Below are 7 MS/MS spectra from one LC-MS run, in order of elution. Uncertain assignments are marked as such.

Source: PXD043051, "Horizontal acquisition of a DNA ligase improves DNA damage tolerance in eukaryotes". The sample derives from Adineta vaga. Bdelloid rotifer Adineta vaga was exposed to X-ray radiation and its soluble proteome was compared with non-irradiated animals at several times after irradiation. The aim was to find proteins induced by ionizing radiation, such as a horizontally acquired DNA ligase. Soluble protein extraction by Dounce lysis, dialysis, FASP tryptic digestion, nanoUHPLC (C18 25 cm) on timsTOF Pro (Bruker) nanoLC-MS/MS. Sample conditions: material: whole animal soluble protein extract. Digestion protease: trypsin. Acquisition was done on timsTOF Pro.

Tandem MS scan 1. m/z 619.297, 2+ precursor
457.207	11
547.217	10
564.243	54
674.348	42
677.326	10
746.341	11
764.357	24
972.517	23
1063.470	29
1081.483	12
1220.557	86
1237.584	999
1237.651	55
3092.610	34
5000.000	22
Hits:
  RYEDISPSDR - 90%
Backbone bonds with an ion: 5 of 9
Stretches of unproven order: Y2-D4, P7-D9
Explained peaks:
- y6, 674.348
- y9, 1081.483
- b4, 564.243
- b5, 677.326
- b6, 764.357
- b9, 1063.470
- y4-NH3, 457.207
- b4-NH3, 547.217
- b6-H2O, 746.341
- precursor, 1237.584

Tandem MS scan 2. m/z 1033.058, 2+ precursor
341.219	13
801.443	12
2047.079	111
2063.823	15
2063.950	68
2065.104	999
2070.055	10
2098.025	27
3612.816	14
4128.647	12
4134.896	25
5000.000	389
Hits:
  QIVQNLPNSNRPESIDIK - 60%
  another sequence or form - 40%
Explained peaks:
- y7, 801.443
- b3, 341.219
- precursor, 2065.104

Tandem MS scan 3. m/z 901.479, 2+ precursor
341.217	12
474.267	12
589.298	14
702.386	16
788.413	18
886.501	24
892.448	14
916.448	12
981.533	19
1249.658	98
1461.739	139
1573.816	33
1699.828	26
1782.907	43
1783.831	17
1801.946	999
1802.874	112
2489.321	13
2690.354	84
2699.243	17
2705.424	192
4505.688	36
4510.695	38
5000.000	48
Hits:
  LNLPDPHEALIDDLAR - 90%
Backbone bonds with an ion: 6 of 15
Stretches of unproven order: L1-L3, P4-D5, P6-E8, A9-L10, D13-R16
Explained peaks:
- y4, 474.267
- y5, 589.298
- y6, 702.386
- y8, 886.501
- y11, 1249.658
- y13, 1461.739
- b3, 341.217
- b8, 916.448
- precursor, 1801.946

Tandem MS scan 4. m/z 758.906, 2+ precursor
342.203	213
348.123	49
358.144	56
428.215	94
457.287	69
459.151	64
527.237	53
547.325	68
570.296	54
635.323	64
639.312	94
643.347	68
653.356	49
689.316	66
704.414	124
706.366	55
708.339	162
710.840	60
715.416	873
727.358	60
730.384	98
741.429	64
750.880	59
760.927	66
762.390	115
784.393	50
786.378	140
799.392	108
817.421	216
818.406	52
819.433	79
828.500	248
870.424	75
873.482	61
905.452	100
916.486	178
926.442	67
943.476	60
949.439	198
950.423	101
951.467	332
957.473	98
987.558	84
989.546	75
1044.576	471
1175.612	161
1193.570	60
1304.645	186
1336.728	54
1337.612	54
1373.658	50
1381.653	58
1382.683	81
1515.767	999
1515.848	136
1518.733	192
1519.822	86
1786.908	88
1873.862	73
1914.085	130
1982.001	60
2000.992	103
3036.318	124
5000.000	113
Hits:
  LVEMSELPAWLTK - 99%
Backbone bonds with an ion: 5 of 12
Stretches of unproven order: L1-E3, S5-E6, P8-A9, W10-K13
Explained peaks:
- y4, 547.325
- y6, 715.416
- y7, 828.500
- y9, 1044.576
- y10, 1175.612
- b3, 342.203
- b6, 689.316
- b7-H2O, 784.393
- internal-EMS, 348.123

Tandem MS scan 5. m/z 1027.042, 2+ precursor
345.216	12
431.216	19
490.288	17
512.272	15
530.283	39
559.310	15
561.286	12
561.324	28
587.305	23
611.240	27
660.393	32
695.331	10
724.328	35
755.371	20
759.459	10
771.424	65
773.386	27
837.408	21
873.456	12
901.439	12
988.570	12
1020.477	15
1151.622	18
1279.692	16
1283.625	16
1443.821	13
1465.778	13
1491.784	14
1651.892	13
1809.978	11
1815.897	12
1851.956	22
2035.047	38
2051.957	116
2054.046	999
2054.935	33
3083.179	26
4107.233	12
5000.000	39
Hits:
  LSTEVGWQYQTVVATLEK as its M+1 isotope - 90%
Backbone bonds with an ion: 11 of 17
Stretches of unproven order: L1-S2, T3-E4, Q10-T11, T15-K18
Explained peaks:
- y4, 490.288
- y5, 561.324
- y6, 660.393
- y7, 759.459
- y9, 988.570
- y10, 1151.622
- y11, 1279.692
- y12, 1465.778
- y16, 1851.956
- b4, 431.216
- b5, 530.283
- b6, 587.305
- b7, 773.386
- b8, 901.439
- b5-H2O, 512.272
- b7-H2O, 755.371
- a6, 559.310
Probably mixed in: DATEHAVLADFIPISEPTK, charge 2, m/z 1027.53; its peaks: y3 345.216, y5 561.286, b7 724.328, y7 771.424, b8 837.408, b12 1283.625

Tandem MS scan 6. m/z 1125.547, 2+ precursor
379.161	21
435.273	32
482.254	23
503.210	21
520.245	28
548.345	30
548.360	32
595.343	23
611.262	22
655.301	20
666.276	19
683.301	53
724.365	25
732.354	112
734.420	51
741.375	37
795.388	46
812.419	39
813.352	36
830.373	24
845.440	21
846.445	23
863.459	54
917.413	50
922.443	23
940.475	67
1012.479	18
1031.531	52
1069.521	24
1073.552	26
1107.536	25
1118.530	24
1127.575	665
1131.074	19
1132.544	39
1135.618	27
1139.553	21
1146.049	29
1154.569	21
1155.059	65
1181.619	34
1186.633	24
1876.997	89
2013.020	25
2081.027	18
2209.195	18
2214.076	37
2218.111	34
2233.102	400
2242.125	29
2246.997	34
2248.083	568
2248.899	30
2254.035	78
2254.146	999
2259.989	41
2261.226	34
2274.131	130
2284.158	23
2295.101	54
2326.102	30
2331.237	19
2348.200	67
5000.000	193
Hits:
  QVEYYFSNENLEADIFLR - 90%
Backbone bonds with an ion: 8 of 17
Stretches of unproven order: Q1-Y4, N8-L11, A13-D14, F16-R18
Explained peaks:
- y3, 435.273
- y4, 548.360
- y6, 734.420
- y7, 863.459
- b4, 520.245
- b5, 683.301
- b6, 830.373
- b7, 917.413
- y7-H2O, 845.440
- y7-NH3, 846.445
- y9-NH3, 1073.552
- b4-NH3, 503.210
- b5-NH3, 666.276
- b6-NH3, 813.352

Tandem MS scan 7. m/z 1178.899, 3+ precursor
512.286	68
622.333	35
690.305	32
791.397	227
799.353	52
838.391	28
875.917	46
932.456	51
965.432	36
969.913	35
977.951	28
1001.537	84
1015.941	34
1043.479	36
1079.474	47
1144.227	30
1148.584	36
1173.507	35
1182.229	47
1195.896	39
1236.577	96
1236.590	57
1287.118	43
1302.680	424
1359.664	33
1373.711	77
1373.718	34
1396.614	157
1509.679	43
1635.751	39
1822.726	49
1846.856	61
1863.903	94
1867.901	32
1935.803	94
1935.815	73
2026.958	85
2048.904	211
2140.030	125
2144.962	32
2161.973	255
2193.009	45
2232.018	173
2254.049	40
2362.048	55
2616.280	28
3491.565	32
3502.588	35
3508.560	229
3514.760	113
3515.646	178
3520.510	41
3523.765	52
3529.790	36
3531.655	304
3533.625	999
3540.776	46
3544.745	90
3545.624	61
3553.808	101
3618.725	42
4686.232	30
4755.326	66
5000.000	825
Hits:
  TYLEEYMNAQMFDGELLLAPGFPIPPATDYK - 90%
Backbone bonds with an ion: 9 of 30
Stretches of unproven order: T1-Y6, M7-E15, P20-G21, P23-I24, P25-K31
Explained peaks:
- y7, 791.397
- y9, 1001.537
- y10, 1148.584
- y12, 1302.680
- y13, 1373.711
- b6, 799.353
- b15, 1822.726
- b16, 1935.815
- b17, 2048.904
- b18, 2161.973
- y25-H2O^2+, 1359.664
- b18-NH3, 2144.962
- internal-PGFPI, 512.286